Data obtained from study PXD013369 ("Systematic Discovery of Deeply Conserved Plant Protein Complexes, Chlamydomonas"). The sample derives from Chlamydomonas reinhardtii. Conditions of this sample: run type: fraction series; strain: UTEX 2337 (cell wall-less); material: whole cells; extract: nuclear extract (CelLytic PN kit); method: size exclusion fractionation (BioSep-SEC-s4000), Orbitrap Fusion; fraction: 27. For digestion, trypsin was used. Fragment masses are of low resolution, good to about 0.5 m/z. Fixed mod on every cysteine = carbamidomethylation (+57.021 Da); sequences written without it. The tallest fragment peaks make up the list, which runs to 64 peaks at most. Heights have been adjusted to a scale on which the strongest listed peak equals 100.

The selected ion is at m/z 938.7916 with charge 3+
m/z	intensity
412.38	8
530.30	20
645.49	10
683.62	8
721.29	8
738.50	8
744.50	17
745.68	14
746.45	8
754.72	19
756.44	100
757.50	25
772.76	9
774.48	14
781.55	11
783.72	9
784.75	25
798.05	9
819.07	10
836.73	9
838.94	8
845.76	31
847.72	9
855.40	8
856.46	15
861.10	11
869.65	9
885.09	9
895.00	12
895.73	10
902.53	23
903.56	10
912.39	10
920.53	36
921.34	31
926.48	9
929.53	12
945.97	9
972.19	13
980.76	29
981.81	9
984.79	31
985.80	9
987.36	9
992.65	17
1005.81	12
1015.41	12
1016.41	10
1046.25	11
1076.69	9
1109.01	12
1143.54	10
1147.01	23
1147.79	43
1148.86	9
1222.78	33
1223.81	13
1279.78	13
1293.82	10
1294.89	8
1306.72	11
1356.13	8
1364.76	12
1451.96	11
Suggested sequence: QGIIPDGTIDLVAASGYQCVPEPEER - 99%
Modifications: only the fixed ones
Elemental formula: C121H192N32O43S
Calculated mass: 2813.3542 Da
Explained intensity: 34%
Bonds covered: 11 of 25
Organism: Chlamydomonas reinhardtii
Fragment matches:
412.38	8	b4
530.30	20	y4
645.49	10	?
683.62	8	?
721.29	8	?
738.50	8	y6-H2O
744.50	17	?
745.68	14	?
746.45	8	?
754.72	19	?
756.44	100	y6
757.50	25	y6 M+1
772.76	9	?
774.48	14	?
781.55	11	?
783.72	9	?
784.75	25	?
798.05	9	?
819.07	10	?
836.73	9	b17^2
838.94	8	?
845.76	31	?
847.72	9	?
855.40	8	y7
856.46	15	?
861.10	11	?
869.65	9	?
885.09	9	?
895.00	12	?
895.73	10	?
902.53	23	?
903.56	10	?
912.39	10	?
920.53	36	?
921.34	31	?
926.48	9	?
929.53	12	?
945.97	9	?
972.19	13	?
980.76	29	b19^2
981.81	9	?
984.79	31	?
985.80	9	?
987.36	9	?
992.65	17	?
1005.81	12	?
1015.41	12	y8
1016.41	10	y8 M+1
1046.25	11	?
1076.69	9	?
1109.01	12	?
1143.54	10	y9
1147.01	23	?
1147.79	43	?
1148.86	9	?
1222.78	33	b12
1223.81	13	b12 M+1
1279.78	13	?
1293.82	10	b13
1294.89	8	b13 M+1
1306.72	11	y10
1356.13	8	?
1364.76	12	b14
1451.96	11	b15